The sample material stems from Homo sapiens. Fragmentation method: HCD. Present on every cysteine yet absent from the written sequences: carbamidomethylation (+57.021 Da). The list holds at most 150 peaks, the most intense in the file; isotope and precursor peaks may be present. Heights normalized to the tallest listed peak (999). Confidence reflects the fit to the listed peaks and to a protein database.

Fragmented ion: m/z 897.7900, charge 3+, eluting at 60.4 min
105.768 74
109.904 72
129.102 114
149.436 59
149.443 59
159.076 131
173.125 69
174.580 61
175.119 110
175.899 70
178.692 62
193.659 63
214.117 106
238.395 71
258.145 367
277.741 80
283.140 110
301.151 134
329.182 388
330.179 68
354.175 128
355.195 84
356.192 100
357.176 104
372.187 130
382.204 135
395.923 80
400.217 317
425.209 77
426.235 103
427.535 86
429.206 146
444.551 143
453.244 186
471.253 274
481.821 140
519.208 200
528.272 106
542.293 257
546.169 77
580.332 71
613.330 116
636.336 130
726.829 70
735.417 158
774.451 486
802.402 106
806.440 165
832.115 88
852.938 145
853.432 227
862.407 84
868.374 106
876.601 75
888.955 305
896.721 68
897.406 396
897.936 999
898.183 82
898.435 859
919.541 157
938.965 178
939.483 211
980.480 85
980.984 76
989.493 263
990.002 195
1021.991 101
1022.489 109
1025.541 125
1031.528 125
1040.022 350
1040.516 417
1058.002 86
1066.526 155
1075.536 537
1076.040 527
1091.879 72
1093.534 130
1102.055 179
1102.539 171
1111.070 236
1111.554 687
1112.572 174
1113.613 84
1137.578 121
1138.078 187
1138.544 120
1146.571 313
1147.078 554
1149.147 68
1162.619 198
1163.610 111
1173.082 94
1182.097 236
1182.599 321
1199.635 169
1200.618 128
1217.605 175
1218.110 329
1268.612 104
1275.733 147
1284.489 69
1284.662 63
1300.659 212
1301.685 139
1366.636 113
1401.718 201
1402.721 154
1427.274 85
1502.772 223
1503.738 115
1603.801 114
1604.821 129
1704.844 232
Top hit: SAVAAAAATTTATTTTTSSGGHPLEFLR
Certainty: confident
Chemical formula: C114H187N33O42
Calculated mass: 2690.3511 Da
Error: -1.1 ppm
Bond coverage: 19 of 27
Source protein: UV excision repair protein RAD23 homolog B (RAD23B, P54727)
Residues: 253-280
Protein's organism: Homo sapiens
Order not fixed by the main ion series: S1-A2, T11-A12, G20-H22, P23-L27
Identified fragments:
m/z 1147.078: y23²⁺ isotope
m/z 1075.536: y21²⁺
m/z 1076.040: y21²⁺ isotope
m/z 774.451: y6
m/z 1040.516: y20²⁺ isotope
m/z 329.182: b4
m/z 258.145: b3
m/z 1040.022: y20²⁺
m/z 1218.110: y25²⁺ isotope
m/z 1182.599: y24²⁺ isotope
m/z 400.217: b5
m/z 1146.571: y23²⁺
m/z 471.253: b6
m/z 989.493: y19²⁺
m/z 542.293: b7
m/z 1111.070: y22²⁺
m/z 1182.097: y24²⁺
m/z 1704.844: y16
m/z 1502.772: y14
m/z 1300.659: y12
m/z 1401.718: y13
m/z 990.002: y19²⁺ isotope
m/z 1138.078: y23-NH3²⁺
m/z 453.244: b6-H2O
m/z 1102.055: y22-H2O²⁺
m/z 938.965: y18²⁺
m/z 1217.605: y25²⁺
m/z 1112.572: y10
m/z 1102.539: y22-NH3²⁺
m/z 1199.635: y11
m/z 1066.526: y21-H2O²⁺
m/z 1402.721: y13 isotope
m/z 852.938: y16²⁺
m/z 382.204: b5-H2O
m/z 159.076: b2
m/z 1025.541: y9
m/z 1137.578: y23-H2O²⁺
m/z 613.330: b8
m/z 1603.801: y15
m/z 175.119: y1
m/z 214.117: internal-AAA
m/z 802.402: y15²⁺
m/z 1173.082: y24-H2O²⁺
m/z 980.480: y19-H2O²⁺
m/z 980.984: y19-H2O²⁺ isotope